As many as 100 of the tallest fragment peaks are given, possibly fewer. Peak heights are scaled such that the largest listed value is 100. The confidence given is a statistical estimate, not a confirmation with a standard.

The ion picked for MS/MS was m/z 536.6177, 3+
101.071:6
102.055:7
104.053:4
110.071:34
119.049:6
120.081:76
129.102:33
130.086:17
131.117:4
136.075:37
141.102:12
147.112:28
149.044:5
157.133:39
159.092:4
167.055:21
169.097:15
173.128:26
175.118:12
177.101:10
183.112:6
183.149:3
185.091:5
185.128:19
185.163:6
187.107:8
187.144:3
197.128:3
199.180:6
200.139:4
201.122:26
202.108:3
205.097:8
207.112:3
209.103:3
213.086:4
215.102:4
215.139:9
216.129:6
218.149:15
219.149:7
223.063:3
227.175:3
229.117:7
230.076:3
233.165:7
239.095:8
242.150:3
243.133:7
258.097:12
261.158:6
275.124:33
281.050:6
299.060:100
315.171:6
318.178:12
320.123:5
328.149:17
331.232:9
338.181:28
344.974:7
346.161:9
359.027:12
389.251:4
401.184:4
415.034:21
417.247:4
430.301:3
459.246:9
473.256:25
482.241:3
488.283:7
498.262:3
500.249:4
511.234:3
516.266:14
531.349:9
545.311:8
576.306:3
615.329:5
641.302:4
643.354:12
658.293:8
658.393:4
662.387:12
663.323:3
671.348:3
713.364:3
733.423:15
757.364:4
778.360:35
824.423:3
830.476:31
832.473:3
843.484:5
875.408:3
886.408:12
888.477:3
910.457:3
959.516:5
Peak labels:
147.112  y1 +K
218.149  y2 +A
331.232  y3 +L
430.301  y4 +V
531.349  y5 +T
662.387  y6 +M
733.423  y7 +A
830.476  y8 +P
473.256  y9²⁺ +D
275.124  b2 +HH
346.161  b3 +A
459.246  b4 +I
516.266  b5 +G
778.360  b7 +FD
875.408  b8 +P
129.102  y1-H2O
130.086  y1-NH3
200.139  y2-H2O
201.122  y2-NH3
328.149  b3-H2O
242.150  int AIG
318.178  int IGF
320.123  int GFD
401.184  int PAMT
500.249  int PAMTV
104.053  imm M
110.071  imm H
120.081  imm F
Shortlist:
* HHAIGFDPAMTVLAK (0.99)
Molecular formula: C73H114N20O19S; Monoisotopic mass: 1606.8290 Da; Precursor mass error: +1.4 ppm

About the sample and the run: Protease: trypsin. Run on Q Exactive. Fragment m/z values are singly charged equivalents where a charge could be assigned, and as recorded otherwise.